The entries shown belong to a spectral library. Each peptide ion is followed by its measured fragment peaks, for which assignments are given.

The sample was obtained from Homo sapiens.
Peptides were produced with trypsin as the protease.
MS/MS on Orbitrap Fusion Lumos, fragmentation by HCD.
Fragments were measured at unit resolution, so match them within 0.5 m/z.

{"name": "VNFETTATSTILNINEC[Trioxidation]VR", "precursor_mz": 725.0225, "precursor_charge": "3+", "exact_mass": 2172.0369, "Mz": [159.1,169.1,171.2,175.1,176.1,185.1,197.1,199.2,200.2,213.2,214.1,215.1,217.1,228.1,243.2,274.2,275.1,284.2,314.2,340.2,357.2,361.2,375.2,383.2,425.2,433.3,458.4,461.2,490.2,504.3,509.2,517.6,530.2,536.2,574.3,612.3,628.3,660.3,661.2,668.2,674.4,707.4,708.3,745.3,746.3,753.3,763.4,846.4,847.4,864.4,866.4,895.3,896.4,915.4,916.3,917.2,933.5,993.5,1016.5,1017.4,1034.5,1043.4,1147.5,1183.5], "h": [4.6,3.4,3.6,100.0,8.5,6.4,3.9,3.8,3.5,3.4,13.3,4.4,4.0,3.7,3.2,34.3,6.6,3.5,4.4,3.6,3.5,3.3,3.6,5.4,7.9,3.7,6.7,6.8,4.4,6.2,3.8,3.6,6.5,3.6,4.7,4.0,3.4,7.7,3.9,5.3,3.3,4.1,4.6,3.9,3.8,3.7,4.1,12.4,3.5,4.3,3.9,4.6,4.9,3.9,3.9,3.6,3.5,4.5,6.4,6.8,4.8,4.2,3.4,5.5], "assignment": ["","","","y1","","","b2-17","","","","b2","","","","","y2","","","","","","b3","","","y3","","","","b4","","","","","y4-18","","","","","","y5","b6-18","","","b7-18","","","","b8-18","","b8","","y7","","","","","","","","","b10-18","","b11-18",""]}
P(correct): 90%